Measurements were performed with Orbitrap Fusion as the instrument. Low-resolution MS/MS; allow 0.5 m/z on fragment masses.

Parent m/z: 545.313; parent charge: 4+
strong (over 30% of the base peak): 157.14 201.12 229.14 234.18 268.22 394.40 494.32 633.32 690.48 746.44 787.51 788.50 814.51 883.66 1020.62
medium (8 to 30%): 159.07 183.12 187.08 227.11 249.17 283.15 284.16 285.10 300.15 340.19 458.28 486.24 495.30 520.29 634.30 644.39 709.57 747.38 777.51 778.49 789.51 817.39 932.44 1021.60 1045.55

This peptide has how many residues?
The peptide has 19 residues.

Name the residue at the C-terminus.
Lysine (K).

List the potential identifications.
LDALSNFHFIPK[Label:13C(6)15N(2)]PPVPEIK[Label:13C(6)15N(2)]
Posterior probability: 99%
Alternatives: none found

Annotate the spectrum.
y7 (787.51), y7++ (394.40), y4 (494.32), y2 (268.22), b2 (229.14), y9 (1020.62), y6 (690.48), y7 M+1 (788.50), a2 (201.12), y15++ (883.66), b3 (300.15), y9 M+1 (1021.60), b9 (1045.55), y4 M+1 (495.30), b3-NH3 (283.15), y12++ (709.57)